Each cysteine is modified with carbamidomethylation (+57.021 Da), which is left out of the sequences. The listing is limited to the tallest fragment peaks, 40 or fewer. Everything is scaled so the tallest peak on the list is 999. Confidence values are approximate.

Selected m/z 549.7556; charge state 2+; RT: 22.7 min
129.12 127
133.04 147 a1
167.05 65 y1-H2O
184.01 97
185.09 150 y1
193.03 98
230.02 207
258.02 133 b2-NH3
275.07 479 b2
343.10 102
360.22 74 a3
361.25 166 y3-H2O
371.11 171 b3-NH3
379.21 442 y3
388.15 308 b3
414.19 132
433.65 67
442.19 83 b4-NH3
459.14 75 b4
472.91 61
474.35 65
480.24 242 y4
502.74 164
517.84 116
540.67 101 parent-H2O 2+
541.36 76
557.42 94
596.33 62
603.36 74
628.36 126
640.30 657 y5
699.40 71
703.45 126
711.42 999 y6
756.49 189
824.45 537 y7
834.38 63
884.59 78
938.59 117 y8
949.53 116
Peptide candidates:
  CNLACTPPR[Label:13C(6)15N(4)] 99%
Modified residues: a heavy SILAC label on R9
Formula: C37[13C]6H73N11[15N]4O14S2
Mass error: -1.7 ppm
Explained intensity: 68%
Backbone bonds with an ion: 7 of 8
Protein: Large proline-rich protein BAG6 (BAG6, P46379)
Residues: 345-353
Taxon: Homo sapiens
Observed mass: 1097.497 Da
Order taken from the database: none

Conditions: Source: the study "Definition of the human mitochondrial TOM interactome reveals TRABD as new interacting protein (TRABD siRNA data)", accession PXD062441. Sample origin: Homo sapiens. Sample conditions: strain: HEK293 Flp-In T-REx; material: whole cell lysate; medium: SILAC DMEM high glucose with 10% dialyzed FBS; time: 72 h after siRNA transfection; silac mix: TRABD siRNA versus non-targeting siRNA. The sample was digested using trypsin. Instrument used: Orbitrap Ascend. Fragmentation used: HCD. Expect fragment mass errors of up to 0.5 m/z.